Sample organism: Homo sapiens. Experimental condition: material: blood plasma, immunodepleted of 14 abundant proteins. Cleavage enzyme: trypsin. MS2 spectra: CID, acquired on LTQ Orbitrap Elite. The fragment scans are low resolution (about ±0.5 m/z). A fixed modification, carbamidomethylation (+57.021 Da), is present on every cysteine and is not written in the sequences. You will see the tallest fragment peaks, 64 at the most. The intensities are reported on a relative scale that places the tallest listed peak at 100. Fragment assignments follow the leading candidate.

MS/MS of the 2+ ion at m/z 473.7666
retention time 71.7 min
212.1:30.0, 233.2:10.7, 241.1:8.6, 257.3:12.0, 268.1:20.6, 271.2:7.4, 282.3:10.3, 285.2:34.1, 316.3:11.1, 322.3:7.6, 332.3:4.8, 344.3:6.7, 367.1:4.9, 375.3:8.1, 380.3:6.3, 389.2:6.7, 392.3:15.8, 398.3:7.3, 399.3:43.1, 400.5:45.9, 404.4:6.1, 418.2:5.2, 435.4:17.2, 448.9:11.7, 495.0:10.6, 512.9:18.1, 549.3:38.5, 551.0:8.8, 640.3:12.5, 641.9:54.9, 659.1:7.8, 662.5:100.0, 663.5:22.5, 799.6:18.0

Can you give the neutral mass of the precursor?
945.519 Da = 2 × (m/z − 1.00728).

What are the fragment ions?
mz,ion
257.3,a(2)+
285.2,b(2)+
322.3,y(2)+
380.3,b(3)-H2O+
398.3,b(3)+
400.5,y(6)++
435.4,y(3)+
549.3,y(4)+
662.5,y(5)+
663.5,y(5)+ isotope
799.6,y(6)+

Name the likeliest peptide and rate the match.
1. FHINLFR [secure]

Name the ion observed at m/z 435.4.
m/z: 435.4 | Ion: y(3)+ | Description: the last 3 residues (LFR), charge 1+